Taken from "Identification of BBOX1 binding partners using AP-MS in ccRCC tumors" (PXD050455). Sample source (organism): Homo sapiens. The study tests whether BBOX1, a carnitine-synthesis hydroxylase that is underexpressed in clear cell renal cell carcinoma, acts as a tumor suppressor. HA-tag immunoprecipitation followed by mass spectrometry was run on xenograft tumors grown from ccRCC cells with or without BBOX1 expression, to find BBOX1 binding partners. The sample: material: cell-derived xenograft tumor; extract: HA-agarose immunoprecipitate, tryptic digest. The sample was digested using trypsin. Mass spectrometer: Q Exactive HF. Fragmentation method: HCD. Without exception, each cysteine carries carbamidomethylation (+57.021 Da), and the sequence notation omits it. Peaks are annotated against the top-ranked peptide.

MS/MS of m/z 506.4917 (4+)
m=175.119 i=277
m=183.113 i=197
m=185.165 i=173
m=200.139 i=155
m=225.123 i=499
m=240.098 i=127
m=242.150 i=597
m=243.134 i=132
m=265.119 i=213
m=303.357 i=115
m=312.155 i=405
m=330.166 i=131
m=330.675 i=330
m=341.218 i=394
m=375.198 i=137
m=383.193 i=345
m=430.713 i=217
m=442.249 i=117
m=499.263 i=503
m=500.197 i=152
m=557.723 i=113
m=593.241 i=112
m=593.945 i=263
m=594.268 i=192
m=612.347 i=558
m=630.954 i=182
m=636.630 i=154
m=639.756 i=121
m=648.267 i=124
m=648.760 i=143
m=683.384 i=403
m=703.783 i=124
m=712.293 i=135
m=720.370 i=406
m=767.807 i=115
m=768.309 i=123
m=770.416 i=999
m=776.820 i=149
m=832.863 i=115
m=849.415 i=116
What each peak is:
- 175.12: y1
- 225.12: b2-NH3
- 242.15: b2
- 330.68: y5 2+
- 341.22: b3
- 375.20: y3
- 430.71: y7 2+
- 557.72: y9 2+
- 593.24: y10 2+
- 648.27: y11-H2O 2+
- 648.76: y11-NH3 2+
- 712.29: y12-H2O 2+
- 776.82: y13-NH3 2+
- 832.86: y14-H2O 2+
Likeliest peptide: IQVLQQQADDAEERAER with an aluminium ion in place of three protons (+23.958 Da) (unlocalised)
Certainty: 90%
Precursor neutral mass: 2021.938 Da